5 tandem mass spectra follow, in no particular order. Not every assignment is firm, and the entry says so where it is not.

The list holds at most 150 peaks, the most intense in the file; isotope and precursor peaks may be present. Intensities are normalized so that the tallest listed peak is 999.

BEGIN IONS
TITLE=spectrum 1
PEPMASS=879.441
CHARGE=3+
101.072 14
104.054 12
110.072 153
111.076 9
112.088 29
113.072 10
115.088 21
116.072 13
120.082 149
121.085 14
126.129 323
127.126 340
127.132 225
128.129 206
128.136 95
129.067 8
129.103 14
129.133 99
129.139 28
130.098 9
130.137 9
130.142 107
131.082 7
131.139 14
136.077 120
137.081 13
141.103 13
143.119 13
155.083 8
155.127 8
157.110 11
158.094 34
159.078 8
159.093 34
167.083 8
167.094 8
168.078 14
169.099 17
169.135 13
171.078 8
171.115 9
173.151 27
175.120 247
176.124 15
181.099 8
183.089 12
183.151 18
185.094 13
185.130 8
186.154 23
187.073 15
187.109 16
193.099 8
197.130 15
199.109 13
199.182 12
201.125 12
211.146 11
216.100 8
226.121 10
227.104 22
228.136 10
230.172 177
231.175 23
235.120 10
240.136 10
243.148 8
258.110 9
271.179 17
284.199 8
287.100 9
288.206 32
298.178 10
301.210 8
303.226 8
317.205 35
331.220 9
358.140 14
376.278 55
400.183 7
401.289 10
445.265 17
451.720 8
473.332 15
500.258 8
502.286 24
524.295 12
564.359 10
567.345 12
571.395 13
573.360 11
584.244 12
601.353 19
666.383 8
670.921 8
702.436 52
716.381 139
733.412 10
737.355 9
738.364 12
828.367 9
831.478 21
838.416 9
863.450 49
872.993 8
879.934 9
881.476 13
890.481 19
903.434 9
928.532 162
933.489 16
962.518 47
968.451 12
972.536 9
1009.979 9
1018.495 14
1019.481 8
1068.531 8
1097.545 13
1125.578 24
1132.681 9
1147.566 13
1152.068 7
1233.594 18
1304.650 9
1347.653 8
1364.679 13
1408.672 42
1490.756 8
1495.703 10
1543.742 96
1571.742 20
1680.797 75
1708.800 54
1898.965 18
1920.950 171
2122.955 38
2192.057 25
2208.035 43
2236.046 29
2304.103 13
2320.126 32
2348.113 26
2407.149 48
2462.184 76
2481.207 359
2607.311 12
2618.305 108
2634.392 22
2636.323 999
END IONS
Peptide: no confident match
Observed mass: 2635.301 Da

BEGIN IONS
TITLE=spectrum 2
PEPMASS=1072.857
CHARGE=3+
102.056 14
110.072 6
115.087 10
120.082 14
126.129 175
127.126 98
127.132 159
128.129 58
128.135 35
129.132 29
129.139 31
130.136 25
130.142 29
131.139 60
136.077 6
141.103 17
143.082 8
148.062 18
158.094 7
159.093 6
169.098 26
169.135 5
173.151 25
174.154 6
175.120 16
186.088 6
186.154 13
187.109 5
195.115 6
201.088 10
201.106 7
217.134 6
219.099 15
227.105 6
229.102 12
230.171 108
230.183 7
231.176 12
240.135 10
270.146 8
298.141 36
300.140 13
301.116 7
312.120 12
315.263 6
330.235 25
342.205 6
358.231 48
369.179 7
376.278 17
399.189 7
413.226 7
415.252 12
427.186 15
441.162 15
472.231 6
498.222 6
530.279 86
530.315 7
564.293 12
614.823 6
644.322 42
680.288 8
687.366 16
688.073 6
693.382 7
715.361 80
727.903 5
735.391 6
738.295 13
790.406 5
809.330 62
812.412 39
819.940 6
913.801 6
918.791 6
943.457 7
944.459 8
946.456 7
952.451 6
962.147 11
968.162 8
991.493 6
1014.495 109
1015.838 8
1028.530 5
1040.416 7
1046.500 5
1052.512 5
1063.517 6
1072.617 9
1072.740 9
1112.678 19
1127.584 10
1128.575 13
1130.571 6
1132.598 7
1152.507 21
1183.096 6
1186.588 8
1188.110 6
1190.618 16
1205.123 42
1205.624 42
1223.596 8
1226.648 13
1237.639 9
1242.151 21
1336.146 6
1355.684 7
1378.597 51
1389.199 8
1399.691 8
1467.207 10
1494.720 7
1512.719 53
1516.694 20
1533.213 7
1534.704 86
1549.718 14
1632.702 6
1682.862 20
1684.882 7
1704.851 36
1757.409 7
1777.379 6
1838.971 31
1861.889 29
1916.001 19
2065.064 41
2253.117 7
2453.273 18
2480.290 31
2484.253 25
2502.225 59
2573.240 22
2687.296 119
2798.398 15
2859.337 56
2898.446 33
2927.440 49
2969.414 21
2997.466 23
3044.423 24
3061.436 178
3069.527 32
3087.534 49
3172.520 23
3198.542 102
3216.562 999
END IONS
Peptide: [TMT6plex]-QGDNAPMALVELVDRPEITEAPAEEAAE + a sodium ion in place of a proton (+21.982 Da) (site open)
ID confidence: very likely, 90%
Observed mass: 3215.549 Da
Assigned peaks: 3216.562 prec, 126.129 reporter, 127.132 reporter, 2687.296 y25, 1014.495 b8, 230.171 tag ion, 127.126 reporter, 530.279 b3, 1534.704 y14, 715.361 b5, 809.330 y8, 131.139 reporter, 2502.225 y23, 128.129 reporter, 2859.337 y27, 1378.597 y13, 2927.440 b25, 358.231 b1, 644.322 b4, 2065.064 b17, 812.412 b6, 298.141 EAP internal, 128.135 reporter, 3069.527 b27, 1838.971 b15, 129.139 reporter, 129.132 reporter, 1861.889 y17, 130.142 reporter, 130.136 reporter, 330.235 a1, 2573.240 y24, 1152.507 y11, 1516.694 y14-H2O, 1682.862 b14, 148.062 y1, 687.366 a5, 2798.398 b24, 219.099 y2, 102.056 imm(E), 300.140 APM internal, 1226.648 b10, 738.295 y7, 231.176 tag ion M+1, 415.252 b2, 1127.584 b9, 201.088 y2-H2O, 240.135 APA internal, 944.459 b7 M+1, 1399.691 b24++, 399.189 TEAP internal, 1355.684 b11, 943.457 b7, 369.179 EAPA internal, 301.116 DNA internal, 413.226 PMAL internal, 1632.702 y15-NH3, 342.205 LVE internal

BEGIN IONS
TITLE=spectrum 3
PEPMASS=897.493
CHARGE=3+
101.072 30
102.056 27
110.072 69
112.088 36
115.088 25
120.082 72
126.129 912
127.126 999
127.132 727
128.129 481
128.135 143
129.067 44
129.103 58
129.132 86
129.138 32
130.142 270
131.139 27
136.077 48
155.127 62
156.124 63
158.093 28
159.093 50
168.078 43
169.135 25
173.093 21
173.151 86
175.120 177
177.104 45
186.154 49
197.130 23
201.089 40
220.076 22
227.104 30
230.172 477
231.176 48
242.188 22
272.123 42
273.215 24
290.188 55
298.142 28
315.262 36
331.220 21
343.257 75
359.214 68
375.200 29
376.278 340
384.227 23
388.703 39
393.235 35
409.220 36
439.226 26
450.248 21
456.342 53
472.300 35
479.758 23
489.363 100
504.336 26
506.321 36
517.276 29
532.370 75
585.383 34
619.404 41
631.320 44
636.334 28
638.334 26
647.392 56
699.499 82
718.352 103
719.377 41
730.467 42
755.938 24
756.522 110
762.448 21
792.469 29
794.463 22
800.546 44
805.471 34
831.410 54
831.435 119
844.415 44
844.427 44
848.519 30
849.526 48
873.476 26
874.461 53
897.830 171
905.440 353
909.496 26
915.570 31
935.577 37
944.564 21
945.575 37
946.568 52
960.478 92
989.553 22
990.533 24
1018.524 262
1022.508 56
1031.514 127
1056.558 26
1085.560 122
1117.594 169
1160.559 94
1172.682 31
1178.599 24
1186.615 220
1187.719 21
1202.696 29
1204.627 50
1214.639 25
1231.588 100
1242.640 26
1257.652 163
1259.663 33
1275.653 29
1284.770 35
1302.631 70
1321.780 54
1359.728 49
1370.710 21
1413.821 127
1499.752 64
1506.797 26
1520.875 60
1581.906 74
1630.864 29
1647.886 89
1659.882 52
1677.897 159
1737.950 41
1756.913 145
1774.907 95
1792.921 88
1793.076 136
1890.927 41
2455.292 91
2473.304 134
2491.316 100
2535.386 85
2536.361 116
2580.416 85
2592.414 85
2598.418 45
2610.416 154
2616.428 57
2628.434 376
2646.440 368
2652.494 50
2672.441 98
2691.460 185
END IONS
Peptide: [TMT6plex]-ELLSK[TMT6plex]YEFPGDDTPIIK[TMT6plex] + a potassium ion in place of a proton (+37.956 Da) (site open)
ID confidence: toss-up, 40%
Observed mass: 2689.457 Da
Assigned peaks: 127.126 reporter, 126.129 reporter, 127.132 reporter, 128.129 reporter, 230.172 tag ion, 376.278 y1, 130.142 reporter, 128.135 reporter, 489.363 y2, 129.132 reporter, 699.499 y4, 120.082 imm(F), 359.214 b1, 831.410 y12++, 1359.728 b7, 136.077 imm(Y), 231.176 tag ion M+1, 800.546 y5, 1890.927 b12, 472.300 b2, 585.383 b3, 129.138 reporter, 915.570 y6, 131.139 reporter, 102.056 imm(E), 1506.797 b8, 331.220 a1

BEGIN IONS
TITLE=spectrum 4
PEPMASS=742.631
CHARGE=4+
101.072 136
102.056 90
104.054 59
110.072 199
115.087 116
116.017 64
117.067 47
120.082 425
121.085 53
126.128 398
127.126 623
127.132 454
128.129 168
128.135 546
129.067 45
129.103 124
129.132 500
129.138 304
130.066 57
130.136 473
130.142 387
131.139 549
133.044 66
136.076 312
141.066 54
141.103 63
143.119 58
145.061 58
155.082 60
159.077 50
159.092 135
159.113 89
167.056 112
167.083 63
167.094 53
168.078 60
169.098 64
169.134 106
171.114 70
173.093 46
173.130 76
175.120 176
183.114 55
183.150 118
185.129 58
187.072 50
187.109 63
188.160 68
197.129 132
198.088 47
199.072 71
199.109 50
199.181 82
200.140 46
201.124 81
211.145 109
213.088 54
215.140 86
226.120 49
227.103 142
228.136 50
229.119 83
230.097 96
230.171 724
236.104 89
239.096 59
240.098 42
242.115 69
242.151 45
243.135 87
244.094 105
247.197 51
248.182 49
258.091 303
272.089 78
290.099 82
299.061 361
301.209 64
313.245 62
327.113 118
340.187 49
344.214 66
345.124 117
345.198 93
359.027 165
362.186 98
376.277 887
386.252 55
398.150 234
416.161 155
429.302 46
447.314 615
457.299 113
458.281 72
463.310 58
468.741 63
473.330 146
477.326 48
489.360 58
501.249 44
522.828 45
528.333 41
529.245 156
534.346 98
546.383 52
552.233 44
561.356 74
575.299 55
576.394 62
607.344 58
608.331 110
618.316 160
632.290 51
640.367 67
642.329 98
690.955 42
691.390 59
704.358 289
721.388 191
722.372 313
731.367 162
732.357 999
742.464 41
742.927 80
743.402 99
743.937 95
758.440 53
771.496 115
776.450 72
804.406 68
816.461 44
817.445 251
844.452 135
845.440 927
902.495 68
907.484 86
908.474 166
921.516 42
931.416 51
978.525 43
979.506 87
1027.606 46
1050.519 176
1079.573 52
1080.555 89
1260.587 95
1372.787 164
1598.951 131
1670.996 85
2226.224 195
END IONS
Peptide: [TMT6plex]-N[Deamidated]LC[Carbamidomethyl]NIPC[Carbamidomethyl]SALLSSDITASVNC[Carbamidomethyl]AK[TMT6plex]
ID confidence: very likely, 95%
Observed mass: 2966.495 Da
Assigned peaks: 732.357 b4, 845.440 b5, 376.277 y1, 230.171 tag ion, 127.126 reporter, 447.314 y2, 131.139 reporter, 128.135 reporter, 129.132 reporter, 130.136 reporter, 127.132 reporter, 126.128 reporter, 130.142 reporter, 129.138 reporter, 704.358 y4-NH3, 817.445 a5, 721.388 y4, 128.129 reporter, 618.316 b3, 529.245 PC[Carbamidomethyl]SAL internal, 416.161 PC[Carbamidomethyl]SA internal, 327.113 PC[Carbamidomethyl]S-H2O internal, 345.124 PC[Carbamidomethyl]S internal, 642.329 PC[Carbamidomethyl]SALL internal, 1260.587 b9, 345.198 b1, 907.484 y6, 290.099 SSD internal, 272.089 SSD-H2O internal, 458.281 b2, 133.044 imm(C(cam)), 607.344 y3, 1079.573 y8, 429.302 y2-H2O, 501.249 LC[Carbamidomethyl]NI internal, 978.525 y7

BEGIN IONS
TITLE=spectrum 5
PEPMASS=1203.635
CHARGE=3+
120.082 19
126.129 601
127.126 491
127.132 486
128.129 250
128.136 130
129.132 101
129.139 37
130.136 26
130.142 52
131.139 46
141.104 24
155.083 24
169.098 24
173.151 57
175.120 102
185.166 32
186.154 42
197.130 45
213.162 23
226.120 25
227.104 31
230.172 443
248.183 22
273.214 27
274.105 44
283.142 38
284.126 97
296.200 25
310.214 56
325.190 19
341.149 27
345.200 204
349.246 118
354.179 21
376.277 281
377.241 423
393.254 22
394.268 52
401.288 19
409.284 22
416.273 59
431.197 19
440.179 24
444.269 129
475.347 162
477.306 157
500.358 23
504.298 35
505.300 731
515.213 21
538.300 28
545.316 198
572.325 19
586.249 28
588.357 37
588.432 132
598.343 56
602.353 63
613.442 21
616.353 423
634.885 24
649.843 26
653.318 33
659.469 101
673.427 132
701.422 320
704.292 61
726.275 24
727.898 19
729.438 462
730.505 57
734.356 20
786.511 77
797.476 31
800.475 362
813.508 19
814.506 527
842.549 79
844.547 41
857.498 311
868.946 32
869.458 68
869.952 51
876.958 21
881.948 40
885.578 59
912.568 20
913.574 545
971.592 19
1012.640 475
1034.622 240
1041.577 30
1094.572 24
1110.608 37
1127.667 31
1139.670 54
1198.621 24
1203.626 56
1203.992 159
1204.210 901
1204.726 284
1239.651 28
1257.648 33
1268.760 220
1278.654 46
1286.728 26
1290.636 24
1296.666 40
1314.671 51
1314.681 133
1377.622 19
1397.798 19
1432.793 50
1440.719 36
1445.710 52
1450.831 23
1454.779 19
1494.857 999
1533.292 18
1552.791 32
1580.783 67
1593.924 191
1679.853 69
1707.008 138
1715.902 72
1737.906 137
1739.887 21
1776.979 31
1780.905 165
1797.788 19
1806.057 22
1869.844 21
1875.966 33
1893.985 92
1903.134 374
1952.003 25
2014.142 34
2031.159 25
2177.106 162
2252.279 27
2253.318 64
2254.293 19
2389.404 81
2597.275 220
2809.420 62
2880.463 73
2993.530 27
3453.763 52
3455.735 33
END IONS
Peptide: unknown
Observed mass: 3607.883 Da

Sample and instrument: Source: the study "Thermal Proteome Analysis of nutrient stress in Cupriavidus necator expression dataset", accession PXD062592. In terms of species, the sample is from Cupriavidus necator H16. Cells lysed in urea or heated over a 30–100 °C gradient then lysed; tryptic digestion, TMT-10plex labelling for thermal profiling; nano-LC C18, 300 min gradient; Q Exactive positive mode, top-12 DDA HCD; MaxQuant search. Cleavage enzyme: trypsin. Mass spectrometer used: Q Exactive. The peak lists were processed by MaxQuant, which moves fragments of known charge to their 1+ m/z.